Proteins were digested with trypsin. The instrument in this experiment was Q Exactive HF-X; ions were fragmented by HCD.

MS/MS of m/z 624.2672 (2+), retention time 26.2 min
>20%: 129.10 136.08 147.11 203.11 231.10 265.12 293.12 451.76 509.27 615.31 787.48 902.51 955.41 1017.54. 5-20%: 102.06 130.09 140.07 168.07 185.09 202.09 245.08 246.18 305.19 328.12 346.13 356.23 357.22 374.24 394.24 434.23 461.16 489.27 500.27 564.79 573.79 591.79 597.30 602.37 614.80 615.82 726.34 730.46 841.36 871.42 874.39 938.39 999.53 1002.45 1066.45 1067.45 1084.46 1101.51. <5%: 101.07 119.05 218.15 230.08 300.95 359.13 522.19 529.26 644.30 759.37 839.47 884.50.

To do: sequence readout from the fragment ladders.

Precursor at m/z 624.2672 and 2+, hence neutral mass 1246.520 Da.

y series, reading in from the C-terminus, initial value water plus a proton (19.018):
y1 147.11: +128.09 = K
y2 218.15: +71.04 = A
y3 305.19: +87.04 = S
y4 434.23: +129.04 = E
y5 597.30: +163.07 = Y
y6 726.34: +129.04 = E
y7 841.36: +115.02 = D
y8 955.41: +114.05 = N
y9 1084.46: +129.05 = E
Going from the last y ion to the whole peptide (MH+): 163.07 = Y

b series, reading in from the N-terminus, initial value a proton (1.007):
b2 293.12: +292.11 = tentatively E + Y, order unknown
b4 522.19: +229.07 = tentatively D + N, order unknown

YENDEYESAK, calculated mass 1246.499 Da, is the peptide that was matched.

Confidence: 0.99
Peak identities:
ion	m/z
imm E	102.06
y1-H2O+	129.10
y1-NH3+	130.09
imm Y	136.08
y1+	147.11
y2+	218.15
a2+	265.12
b2+	293.12
y3+	305.19
int. END	359.13
y4+	434.23
b4+	522.19
y5+	597.30
y6+	726.34
y7+	841.36
y8-NH3+	938.39
y8+	955.41
y9-H2O+	1066.45
y9-NH3+	1067.45
y9+	1084.46